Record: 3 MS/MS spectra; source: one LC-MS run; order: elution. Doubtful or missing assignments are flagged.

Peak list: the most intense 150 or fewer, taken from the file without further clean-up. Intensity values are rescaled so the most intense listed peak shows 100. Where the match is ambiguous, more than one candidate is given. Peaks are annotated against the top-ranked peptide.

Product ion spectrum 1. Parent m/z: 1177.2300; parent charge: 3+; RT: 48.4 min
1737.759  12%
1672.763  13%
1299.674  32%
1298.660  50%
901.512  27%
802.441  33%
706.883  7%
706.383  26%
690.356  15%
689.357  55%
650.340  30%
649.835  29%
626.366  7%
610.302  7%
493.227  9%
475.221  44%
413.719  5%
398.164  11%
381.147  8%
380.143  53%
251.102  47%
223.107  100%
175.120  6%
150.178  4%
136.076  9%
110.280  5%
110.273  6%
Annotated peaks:
175.120 y1
475.221 y4
689.357 y6
802.441 y7
901.512 y8
1298.660 y12
649.835 y12^2
706.383 y13^2
223.107 internal SY-28
251.102 internal SY
380.143 internal SYE
398.164 internal PDGQ
493.227 internal SYEL
136.076 imm(Y)
381.147 internal SYE+i
650.340 y12^2+i
690.356 y6+i
706.883 y13^2+i
1299.674 y12+i
Shortlist:
1) [+42.0106]-FEQEMATAASSSSLEKSYELPDGQVITIGNER (0.60)
2) none of these (0.40)

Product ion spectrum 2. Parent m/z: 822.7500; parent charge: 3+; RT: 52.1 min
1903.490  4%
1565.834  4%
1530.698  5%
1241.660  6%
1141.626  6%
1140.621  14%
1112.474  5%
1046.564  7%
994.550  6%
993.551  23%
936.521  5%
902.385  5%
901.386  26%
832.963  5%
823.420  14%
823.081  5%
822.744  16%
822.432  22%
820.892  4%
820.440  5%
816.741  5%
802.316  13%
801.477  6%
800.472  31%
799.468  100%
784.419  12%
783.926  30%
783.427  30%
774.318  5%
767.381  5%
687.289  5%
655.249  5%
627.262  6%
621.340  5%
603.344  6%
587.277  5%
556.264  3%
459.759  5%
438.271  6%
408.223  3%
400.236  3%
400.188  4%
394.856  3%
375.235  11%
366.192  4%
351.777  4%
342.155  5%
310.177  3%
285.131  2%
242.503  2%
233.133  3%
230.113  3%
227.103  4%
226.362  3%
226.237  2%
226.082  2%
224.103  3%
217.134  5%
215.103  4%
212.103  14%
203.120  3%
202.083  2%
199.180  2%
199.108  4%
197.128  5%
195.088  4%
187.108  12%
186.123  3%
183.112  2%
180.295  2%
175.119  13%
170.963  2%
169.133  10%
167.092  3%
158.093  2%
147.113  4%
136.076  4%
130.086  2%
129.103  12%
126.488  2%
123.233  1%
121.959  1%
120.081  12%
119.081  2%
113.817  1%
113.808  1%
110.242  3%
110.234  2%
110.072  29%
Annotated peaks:
175.119 y1
375.235 y3
603.344 y5
799.468 y7
400.236 y7^2
936.521 y8
993.551 y9
1140.621 y10
1241.660 y11
621.340 y11^2
1565.834 y14
783.427 y14^2
832.963 y15^2
215.103 b2
655.249 b6
802.316 b7
901.386 b8
1112.474 b10
1530.698 b14
158.093 y1-17
459.759 y8-18^2
187.108 a2
774.318 a7
816.741 precursor-18^3
822.744 precursor^3
167.092 internal GH-28
169.133 internal VP-28
195.088 internal GH
197.128 internal VP
212.103 internal PN
342.155 internal GHF
110.072 imm(H)
120.081 imm(F)
783.926 y14^2+i
800.472 y7+i
801.477 y7+2i
823.081 precursor^3+i
823.420 precursor^3+2i
902.385 b8+i
994.550 y9+i
1141.626 y10+i
Shortlist:
1) DVMDGHFVPNITFGHPVVESLR (0.99)

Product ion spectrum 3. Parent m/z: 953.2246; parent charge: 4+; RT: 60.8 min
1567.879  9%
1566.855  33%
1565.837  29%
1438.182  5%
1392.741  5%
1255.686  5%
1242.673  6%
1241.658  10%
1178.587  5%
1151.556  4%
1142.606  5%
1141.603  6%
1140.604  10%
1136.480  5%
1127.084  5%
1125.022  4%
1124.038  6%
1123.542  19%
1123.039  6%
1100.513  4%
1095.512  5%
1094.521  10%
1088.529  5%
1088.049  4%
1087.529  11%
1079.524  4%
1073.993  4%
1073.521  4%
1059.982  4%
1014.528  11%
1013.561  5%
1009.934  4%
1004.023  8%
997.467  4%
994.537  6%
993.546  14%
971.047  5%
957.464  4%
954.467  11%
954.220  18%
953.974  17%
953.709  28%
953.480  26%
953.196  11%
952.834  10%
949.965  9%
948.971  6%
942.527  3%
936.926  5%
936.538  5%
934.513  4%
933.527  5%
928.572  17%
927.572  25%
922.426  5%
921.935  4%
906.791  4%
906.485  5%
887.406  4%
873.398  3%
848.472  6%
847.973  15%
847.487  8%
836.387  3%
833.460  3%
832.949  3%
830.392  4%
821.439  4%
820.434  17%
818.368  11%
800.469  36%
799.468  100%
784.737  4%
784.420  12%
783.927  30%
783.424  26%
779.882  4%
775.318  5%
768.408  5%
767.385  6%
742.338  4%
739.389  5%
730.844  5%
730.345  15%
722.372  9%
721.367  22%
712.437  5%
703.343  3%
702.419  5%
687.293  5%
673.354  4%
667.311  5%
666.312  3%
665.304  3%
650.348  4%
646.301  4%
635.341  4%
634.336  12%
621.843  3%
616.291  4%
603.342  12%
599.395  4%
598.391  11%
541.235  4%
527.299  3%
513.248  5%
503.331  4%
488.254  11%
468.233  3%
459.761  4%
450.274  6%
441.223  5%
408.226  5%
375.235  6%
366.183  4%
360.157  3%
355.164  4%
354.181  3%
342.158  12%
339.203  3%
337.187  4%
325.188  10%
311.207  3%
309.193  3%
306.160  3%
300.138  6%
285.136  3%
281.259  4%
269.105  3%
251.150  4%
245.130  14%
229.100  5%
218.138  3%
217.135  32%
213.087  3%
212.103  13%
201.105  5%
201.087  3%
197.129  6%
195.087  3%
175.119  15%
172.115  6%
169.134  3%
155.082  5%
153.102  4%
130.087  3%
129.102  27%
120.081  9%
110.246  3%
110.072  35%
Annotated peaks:
175.119 y1
375.235 y3
603.342 y5
702.419 y6
799.468 y7
936.538 y8
993.546 y9
1140.604 y10
1241.658 y11
1565.837 y14
783.424 y14^2
832.949 y15^2
906.485 y16^2
650.348 y17^3
459.761 y8-18^2
994.537 y18-18^2
836.387 b15-18^2
948.971 precursor-17^4
325.188 internal PNI
342.158 internal GHF
360.157 internal MLD
441.223 internal GHFV
527.299 internal YLHL
110.072 imm(H)
120.081 imm(F)
783.927 y14^2+i
800.469 y7+i
1141.603 y10+i
1142.606 y10+2i
Shortlist:
1) QMLDSGADYLHLDVMDGHFVPNITFGHPVVESLR (0.90)

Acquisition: Species sampled: Homo sapiens. The fragmentation method was HCD.